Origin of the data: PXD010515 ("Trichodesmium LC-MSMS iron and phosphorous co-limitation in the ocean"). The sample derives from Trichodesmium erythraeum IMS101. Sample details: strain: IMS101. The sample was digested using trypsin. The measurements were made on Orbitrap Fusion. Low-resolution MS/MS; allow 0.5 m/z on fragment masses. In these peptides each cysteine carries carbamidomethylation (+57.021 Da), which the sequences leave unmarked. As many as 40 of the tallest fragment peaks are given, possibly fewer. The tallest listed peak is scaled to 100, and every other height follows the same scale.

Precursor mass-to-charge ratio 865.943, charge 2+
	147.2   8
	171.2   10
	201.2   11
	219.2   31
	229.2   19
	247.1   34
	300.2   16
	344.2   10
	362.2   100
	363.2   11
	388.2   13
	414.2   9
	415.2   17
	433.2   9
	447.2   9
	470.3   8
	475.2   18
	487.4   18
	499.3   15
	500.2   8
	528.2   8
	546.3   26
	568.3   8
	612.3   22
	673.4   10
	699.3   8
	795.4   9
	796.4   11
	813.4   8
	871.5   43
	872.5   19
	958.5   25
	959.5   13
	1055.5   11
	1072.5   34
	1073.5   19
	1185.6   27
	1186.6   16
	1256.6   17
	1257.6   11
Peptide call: DMDLALNSPTWNLIK
Certainty: 99%
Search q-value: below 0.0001
Species: Trichodesmium erythraeum
Observed mass: 1729.871 Da
Order not shown by the fragments: D1-M2, P9-T10, N12-I14
Peak identities:
mz,ion
147.2,y1
487.4,y4
673.4,y5
871.5,y7
958.5,y8
1072.5,y9
1185.6,y10
1256.6,y11
247.1,b2
362.2,b3
475.2,b4
546.3,b5
470.3,y4-17
1055.5,y9-17
229.2,b2-18
344.2,b3-18
528.2,b5-18
219.2,a2
447.2,a4
363.2,b3 M+1
872.5,y7 M+1
959.5,y8 M+1
1073.5,y9 M+1
1186.6,y10 M+1
1257.6,y11 M+1